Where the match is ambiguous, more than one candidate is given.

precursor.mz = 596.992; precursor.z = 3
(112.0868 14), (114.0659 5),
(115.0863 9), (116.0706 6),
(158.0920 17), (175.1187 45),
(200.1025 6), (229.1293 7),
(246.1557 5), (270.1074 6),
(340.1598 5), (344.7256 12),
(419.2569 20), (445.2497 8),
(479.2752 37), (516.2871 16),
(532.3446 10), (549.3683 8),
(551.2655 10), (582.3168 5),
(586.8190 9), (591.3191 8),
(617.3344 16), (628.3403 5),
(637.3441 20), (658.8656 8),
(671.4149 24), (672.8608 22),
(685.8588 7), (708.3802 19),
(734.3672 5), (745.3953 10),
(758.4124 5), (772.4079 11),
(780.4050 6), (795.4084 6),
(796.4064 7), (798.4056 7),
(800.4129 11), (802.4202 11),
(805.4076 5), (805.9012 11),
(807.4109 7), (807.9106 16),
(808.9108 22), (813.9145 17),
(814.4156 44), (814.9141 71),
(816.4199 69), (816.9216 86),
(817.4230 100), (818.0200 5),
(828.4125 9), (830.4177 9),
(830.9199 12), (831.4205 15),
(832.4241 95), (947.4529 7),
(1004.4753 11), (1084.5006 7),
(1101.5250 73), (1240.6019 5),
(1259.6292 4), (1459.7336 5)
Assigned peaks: {"immonium R-17": 112.0868, "y1-17": 158.0920, "y1": 175.1187, "int AQ": 200.1025, "y2-17": 229.1293, "y2": 246.1557, "int PGD": 270.1074, "b3^2+": 344.7256, "b1": 419.2569, "y4": 445.2497, "b6^2+": 479.2752, "y5": 516.2871, "b2": 532.3446, "y11^2+": 551.2655, "b8^2+": 586.8190, "prec-17^3+": 591.3191, "y6": 617.3344, "b9-18^2+": 628.3403, "b9^2+": 637.3441, "b3-17": 671.4149, "b10^2+": 672.8608, "y13^2+": 685.8588, "b11^2+": 708.3802, "y7": 745.3953, "b12^2+": 772.4079, "y8-18": 814.4156, "y8": 832.4241, "y9": 947.4529, "y10": 1004.4753, "y11-17": 1084.5006, "y11": 1101.5250, "y12-17": 1240.6019}
Possible peptides: {"(tmtpro)-NLRPGDSQTAAQAR": "99%"}
PTMs: a TMTpro tag on the N-terminus
Formula: C67[13C]7H126N24[15N]2O25
Theoretical neutral mass: 1787.9563 Da
Explained intensity: 52%
Cleavages seen: 13 of 13
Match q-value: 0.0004
Observed mass: 1787.954 Da
Order taken from the database: none

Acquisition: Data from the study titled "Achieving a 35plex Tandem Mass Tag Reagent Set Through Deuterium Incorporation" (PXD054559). The sample was sourced from Homo sapiens. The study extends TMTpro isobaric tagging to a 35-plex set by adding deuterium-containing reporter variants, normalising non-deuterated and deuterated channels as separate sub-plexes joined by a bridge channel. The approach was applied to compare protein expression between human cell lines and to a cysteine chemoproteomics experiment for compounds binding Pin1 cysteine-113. Experimental condition: material: cells. The peptides come from proteins digested with trypsin. Fragmentation mode: HCD.